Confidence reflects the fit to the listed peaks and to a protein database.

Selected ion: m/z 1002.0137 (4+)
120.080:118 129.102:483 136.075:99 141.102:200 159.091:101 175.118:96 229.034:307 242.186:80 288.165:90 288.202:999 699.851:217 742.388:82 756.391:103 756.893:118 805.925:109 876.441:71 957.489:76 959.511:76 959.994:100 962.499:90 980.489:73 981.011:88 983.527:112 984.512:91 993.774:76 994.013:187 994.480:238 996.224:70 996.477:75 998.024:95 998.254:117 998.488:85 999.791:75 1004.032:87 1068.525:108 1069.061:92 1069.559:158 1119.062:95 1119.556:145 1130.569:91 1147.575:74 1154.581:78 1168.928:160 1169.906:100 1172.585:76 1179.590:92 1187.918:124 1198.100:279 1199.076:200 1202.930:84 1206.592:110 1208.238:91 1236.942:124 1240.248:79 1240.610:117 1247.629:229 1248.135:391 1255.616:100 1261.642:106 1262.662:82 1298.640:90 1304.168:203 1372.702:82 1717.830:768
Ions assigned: 175.118 is y1 +R | 288.202 is y2 +L | 983.527 is y9 | 959.511 is y17 2+ | 1068.525 is y19 2+ +MS | 1119.062 is y20 2+ +T | 1154.581 is y21 2+ +A | 1198.100 is y22 2+ +S | 1247.629 is y23 2+ +V | 1304.168 is y24 2+ +L | 1372.702 is y25 2+ +H | 1187.918 is y32 3+ | 242.186 is b2 +KL | 1261.642 is b11 | 699.851 is b12 2+ +H | 756.391 is b13 2+ +L | 805.925 is b14 2+ +V | 994.013 is y18-H2O 2+ | 1130.569 is b10-NH3 | 876.441 is b16-NH3 2+ | 120.080 is imm(F) | 136.075 is imm(Y) | 756.893 is b13 2+ M+1 | 1119.556 is y20 2+ M+1 | 1248.135 is y23 2+ M+1
Proposed peptide: KLTTPTYGD(cam)LNHLVSATMSGVTTC(cam)LRFPGQLNADLR [35%]
Measured neutral mass: 4004.026 Da

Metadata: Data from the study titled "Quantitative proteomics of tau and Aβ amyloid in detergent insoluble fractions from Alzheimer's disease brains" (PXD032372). The sample analysed here came from Homo sapiens. Recorded for this sample: material: frontal cortex; clinical group: Alzheimer's disease. The digesting enzyme was Lys-N. The fragmentation method was HCD, and the measurements were made on Orbitrap Eclipse.